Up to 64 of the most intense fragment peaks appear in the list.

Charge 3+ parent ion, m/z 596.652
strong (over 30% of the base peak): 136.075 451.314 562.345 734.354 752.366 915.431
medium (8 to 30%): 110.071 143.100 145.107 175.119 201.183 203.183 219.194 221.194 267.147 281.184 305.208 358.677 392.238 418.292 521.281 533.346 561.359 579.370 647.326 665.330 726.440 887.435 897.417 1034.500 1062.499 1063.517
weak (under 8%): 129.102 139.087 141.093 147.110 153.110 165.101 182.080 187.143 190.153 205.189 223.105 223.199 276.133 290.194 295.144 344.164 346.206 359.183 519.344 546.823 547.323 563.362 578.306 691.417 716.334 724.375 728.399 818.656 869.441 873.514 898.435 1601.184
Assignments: 451.314 y1 | 579.370 y2 | 290.194 y2^2 | 726.440 y3 | 873.514 y4 | 392.238 b1 | 521.281 b2 | 578.306 b3 | 665.330 b4 | 752.366 b5 | 915.431 b6 | 1062.499 b7 | 561.359 y2-H2O | 562.345 y2-NH3 | 647.326 b4-H2O | 734.354 b5-H2O | 897.417 b6-H2O | 724.375 a5 | 887.435 a6 | 1034.500 a7 | 267.147 int FF-CO | 276.133 int FQ | 295.144 int FF | 136.075 immonium Y | 305.208 intact tag
Ranking:
#1 [iTRAQ8plex]-SQ[Deamidated]GSSYFFQK[iTRAQ8plex] - high
Modified residues: an iTRAQ 8-plex tag on the N-terminus, deamidation on Q2 and an iTRAQ 8-plex tag on K10
Elemental formula: C68[13C]14H122N18[15N]2O24
Calculated mass: 1786.9351 Da
Explained intensity: 67%
Cleavages seen: 9 of 9
Protein match: KOW domain-containing protein (PHATRDRAFT_17846, B7FQQ4)
Residues: 133-142
Observed mass: 1786.934 Da

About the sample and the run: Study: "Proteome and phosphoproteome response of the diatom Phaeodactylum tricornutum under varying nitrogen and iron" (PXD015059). The analysed material came from Phaeodactylum tricornutum. Conditions of this sample: material: cells. Cleavage enzyme: trypsin. Measured on LTQ Orbitrap Velos.